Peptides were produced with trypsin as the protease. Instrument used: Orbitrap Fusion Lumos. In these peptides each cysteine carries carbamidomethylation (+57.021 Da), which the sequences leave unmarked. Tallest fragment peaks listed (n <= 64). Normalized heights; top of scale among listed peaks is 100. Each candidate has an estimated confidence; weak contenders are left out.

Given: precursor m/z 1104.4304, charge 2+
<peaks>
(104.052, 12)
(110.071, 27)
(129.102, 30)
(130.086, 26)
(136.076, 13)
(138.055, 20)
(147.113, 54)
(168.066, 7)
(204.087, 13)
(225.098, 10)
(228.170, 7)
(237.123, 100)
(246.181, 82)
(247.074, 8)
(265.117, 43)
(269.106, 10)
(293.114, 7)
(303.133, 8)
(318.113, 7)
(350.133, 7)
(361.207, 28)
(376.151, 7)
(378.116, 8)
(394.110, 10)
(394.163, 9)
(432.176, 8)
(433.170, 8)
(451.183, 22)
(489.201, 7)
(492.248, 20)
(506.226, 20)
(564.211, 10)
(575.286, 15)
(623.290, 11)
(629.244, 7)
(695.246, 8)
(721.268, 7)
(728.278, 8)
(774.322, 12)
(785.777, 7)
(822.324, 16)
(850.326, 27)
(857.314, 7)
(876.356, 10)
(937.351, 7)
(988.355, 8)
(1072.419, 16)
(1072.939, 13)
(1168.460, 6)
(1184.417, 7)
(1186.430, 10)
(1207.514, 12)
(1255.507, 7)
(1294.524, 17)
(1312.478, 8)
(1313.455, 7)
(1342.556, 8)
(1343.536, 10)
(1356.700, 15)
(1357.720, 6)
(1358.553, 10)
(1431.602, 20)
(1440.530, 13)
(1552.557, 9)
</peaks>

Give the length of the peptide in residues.
Residues: 18.

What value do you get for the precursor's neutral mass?
2206.846 Da, obtained as 2 × (m/z − 1.00728).

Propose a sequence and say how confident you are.
TYEGMMHSSCQQEM[+15.9949]MDVK
Probability correct: 0.95

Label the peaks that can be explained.
* 237.123 = a2
* 246.181 = y2
* 147.113 = y1
* 265.117 = b2
* 129.102 = y1-H2O
* 361.207 = y3
* 110.071 = Imm-H
* 850.326 = b7
* 130.086 = y1-NH3
* 451.183 = b4
* 1431.602 = y12-CH4SO
* 492.248 = y4
* 822.324 = a7
* 575.286 = y5-CH4SO
* 1440.530 = b12
* 136.076 = Imm-Y
* 104.052 = Imm-M
* 1207.514 = y10-CH4SO
* 394.110 = internal M[+15.9949]MD
* 564.211 = b5-H2O
* 269.106 = internal MH
* 1358.553 = y11
* 225.098 = internal HS
* 1552.557 = b13-NH3
* 394.163 = b3
* 247.074 = internal MD
* 1312.478 = b11
* 433.170 = b4-H2O
* 695.246 = b6-H2O
* 228.170 = y2-H2O
* 350.133 = internal YEG
* 376.151 = b3-H2O
* 1184.417 = b10
* 293.114 = internal YE
* 318.113 = internal EGM
* 937.351 = b8

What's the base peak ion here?
The ion at m/z 237.123 is a2, corresponding to the first 2 residues (TY), charge 1+, minus CO.

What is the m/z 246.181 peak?
m/z 246.181 is y2: the last 2 residues (VK), charge 1+.

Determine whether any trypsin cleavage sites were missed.
No, none.

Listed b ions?
b2, b3, b4, b7, b8, b10, b11 and b12.